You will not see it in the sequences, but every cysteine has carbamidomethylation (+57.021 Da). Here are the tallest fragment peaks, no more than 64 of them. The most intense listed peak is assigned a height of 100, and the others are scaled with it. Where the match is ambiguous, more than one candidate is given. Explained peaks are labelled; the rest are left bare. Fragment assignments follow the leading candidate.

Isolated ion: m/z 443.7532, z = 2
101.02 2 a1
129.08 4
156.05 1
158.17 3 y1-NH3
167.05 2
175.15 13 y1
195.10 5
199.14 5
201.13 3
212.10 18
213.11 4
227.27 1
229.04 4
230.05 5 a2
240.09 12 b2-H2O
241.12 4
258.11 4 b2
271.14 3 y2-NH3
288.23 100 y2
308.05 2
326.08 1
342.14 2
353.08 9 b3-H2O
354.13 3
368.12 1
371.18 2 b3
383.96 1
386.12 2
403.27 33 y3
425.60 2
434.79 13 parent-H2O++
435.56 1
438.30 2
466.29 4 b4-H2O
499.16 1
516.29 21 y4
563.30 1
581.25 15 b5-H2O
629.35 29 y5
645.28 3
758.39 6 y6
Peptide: QELIDLR
Match probability: 65%
Lower-ranked matches: QELLDIR (confidence 15%); QELIDIR (confidence 15%)

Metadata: Cleaved with trypsin. The experiment used Orbitrap Fusion Lumos as its mass spectrometer. The fragment scans are low resolution (about ±0.5 m/z).